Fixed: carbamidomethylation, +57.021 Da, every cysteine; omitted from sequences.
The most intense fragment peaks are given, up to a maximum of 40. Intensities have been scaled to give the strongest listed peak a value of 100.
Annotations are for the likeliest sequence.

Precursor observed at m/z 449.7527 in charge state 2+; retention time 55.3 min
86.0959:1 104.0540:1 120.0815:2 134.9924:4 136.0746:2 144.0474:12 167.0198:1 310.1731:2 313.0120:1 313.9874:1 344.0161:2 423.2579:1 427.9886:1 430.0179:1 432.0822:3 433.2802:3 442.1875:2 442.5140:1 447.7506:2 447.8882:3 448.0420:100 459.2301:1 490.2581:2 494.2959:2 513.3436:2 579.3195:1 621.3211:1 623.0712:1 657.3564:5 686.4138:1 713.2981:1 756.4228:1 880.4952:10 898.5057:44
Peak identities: parent 898.5057 | y5 657.3564 | y2 310.1731 | imm. Y 136.0746 | y4 494.2959 | imm. L/I 86.0959 | y3 423.2579 | b4-NH3 459.2301
Candidate peptides:
  QLYALYK, probability 90%
Monoisotopic mass: 897.4960 Da | Error: -5.7 ppm | Observed mass: 897.491 Da

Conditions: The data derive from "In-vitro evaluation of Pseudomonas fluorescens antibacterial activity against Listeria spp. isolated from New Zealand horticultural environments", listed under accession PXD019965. Species sampled: Pseudomonas fluorescens. Pseudomonas fluorescens isolates from an apple packhouse that inhibit Listeria on solid media were profiled by whole-cell lysate proteomics to compare secretion system proteins, especially the type VI secretion system, among strains. Four strains were analysed. The protein sample was treated with trypsin for digestion. Spectrometer: TripleTOF 6600.